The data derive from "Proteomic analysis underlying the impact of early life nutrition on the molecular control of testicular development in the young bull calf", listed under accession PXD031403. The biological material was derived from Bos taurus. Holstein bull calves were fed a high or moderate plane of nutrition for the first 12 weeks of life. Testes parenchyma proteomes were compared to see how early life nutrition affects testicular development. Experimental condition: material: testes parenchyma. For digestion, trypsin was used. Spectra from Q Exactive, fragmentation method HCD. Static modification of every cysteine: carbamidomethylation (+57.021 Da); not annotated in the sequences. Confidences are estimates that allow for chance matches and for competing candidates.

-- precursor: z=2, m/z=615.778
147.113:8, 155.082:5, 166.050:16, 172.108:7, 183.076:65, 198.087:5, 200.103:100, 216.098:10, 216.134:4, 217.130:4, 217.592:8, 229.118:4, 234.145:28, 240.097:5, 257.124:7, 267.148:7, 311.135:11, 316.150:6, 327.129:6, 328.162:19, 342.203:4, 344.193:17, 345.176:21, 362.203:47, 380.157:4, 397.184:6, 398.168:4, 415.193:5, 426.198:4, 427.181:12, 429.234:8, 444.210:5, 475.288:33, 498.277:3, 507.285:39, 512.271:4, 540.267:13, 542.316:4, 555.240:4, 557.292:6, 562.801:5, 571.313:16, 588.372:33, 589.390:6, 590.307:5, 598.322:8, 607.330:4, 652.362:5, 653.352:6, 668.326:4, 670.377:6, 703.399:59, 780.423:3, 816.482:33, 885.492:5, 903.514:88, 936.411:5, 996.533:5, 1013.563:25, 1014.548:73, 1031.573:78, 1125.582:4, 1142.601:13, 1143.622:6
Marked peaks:
147.113: y1
216.134: y2-H2O
234.145: y2
267.148: a2
590.307: y6
936.411: y9
Assignment: FFDACADAVSK, probability 0.90
PTMs: only the fixed ones; Chemical formula: C54H79N13O18S; Source protein: Ceramide transfer protein (CERT1, Q9GKI7); Protein positions: 181-191; Species: Bos taurus
Looks chimeric with: AQQSLDLIQSK, 2+, precursor 615.84. Ions: b2 200.103, b3 328.162, y3 362.203, b4 415.193, y4 475.288, y5 588.372, y6 703.399, y7 816.482, y8 903.514, y9 1031.573